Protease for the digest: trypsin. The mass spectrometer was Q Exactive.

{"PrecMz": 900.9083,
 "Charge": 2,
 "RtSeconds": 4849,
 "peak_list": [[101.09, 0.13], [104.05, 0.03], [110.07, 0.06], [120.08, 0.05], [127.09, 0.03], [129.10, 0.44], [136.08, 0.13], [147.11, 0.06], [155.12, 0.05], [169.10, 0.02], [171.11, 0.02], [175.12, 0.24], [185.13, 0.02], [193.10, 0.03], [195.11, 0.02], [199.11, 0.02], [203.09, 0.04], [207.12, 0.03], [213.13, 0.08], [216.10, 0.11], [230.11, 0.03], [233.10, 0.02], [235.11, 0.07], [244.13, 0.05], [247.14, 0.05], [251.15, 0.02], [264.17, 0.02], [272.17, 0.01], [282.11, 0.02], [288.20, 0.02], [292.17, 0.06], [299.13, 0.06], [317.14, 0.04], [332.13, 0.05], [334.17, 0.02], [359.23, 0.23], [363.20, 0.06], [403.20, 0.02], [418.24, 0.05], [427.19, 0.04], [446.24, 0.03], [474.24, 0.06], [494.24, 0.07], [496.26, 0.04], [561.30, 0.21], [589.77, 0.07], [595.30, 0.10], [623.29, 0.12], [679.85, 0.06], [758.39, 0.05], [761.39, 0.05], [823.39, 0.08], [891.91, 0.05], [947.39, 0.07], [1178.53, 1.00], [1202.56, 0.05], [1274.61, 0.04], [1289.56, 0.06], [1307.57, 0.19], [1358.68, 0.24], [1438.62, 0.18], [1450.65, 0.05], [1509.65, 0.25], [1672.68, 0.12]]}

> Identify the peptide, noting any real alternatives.
KYAMEPEEFDSDALR
Probability correct: 99%

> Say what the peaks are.
immonium M 104.05; immonium F 120.08; immonium Y 136.08; y1 175.12; AL internal 185.13; AM internal 203.09; YA internal 235.11; a2 264.17; y2 288.20; b2 292.17; AME internal 332.13; b3 363.20; y7-H2O++ 403.20; b4 494.24; y5 561.30; y10++ 589.77; b5 623.29; y7 823.39; precursor-H2O++ 891.91; y10 1178.53; y11-H2O 1289.56; y11 1307.57; y12 1438.62; y13 1509.65; y14 1672.68

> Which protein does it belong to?
Protein disulfide-isomerase A4 (PDIA4, A0A8V0XTG7), residues 482 to 496 (not unique: other genes encoding it, 1).